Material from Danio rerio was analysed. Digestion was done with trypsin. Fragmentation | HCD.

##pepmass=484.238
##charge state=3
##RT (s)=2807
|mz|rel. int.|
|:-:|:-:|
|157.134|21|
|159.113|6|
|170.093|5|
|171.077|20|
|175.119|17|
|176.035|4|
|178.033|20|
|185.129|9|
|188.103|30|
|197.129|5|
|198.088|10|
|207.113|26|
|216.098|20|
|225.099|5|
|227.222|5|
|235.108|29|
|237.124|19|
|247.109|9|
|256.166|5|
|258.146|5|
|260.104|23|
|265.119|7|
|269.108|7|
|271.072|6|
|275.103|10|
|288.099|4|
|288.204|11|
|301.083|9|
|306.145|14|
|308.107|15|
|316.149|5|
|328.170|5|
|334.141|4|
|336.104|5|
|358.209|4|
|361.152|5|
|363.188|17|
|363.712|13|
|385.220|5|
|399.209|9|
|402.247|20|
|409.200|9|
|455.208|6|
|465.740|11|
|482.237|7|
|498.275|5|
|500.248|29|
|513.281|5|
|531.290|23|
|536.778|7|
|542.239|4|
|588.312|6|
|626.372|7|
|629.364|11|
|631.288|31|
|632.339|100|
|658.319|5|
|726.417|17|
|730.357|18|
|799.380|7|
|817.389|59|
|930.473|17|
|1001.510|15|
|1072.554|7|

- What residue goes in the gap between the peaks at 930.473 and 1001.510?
  The observed gap, 71.037, agrees with the residue mass of alanine (A), 71.037.

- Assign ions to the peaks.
  188.103	a_2
198.088	b_2-H2O
216.098	b_2
256.166	internal AAL
258.146	y_2-H2O
306.145	internal YAA
316.149	y_5++
361.152	b_3-H2O
363.188	y_3
409.200	y_7++
455.208	internal SVMH
465.740	y_8++
482.237	y_4-H2O
500.248	y_4
536.778	y_10++
631.288	y_5
730.357	y_6
799.380	y_7-H2O
817.389	y_7
930.473	y_8
1001.510	y_9
1072.554	y_10

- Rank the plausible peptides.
  - NTYAALSVMHSEK, 0.99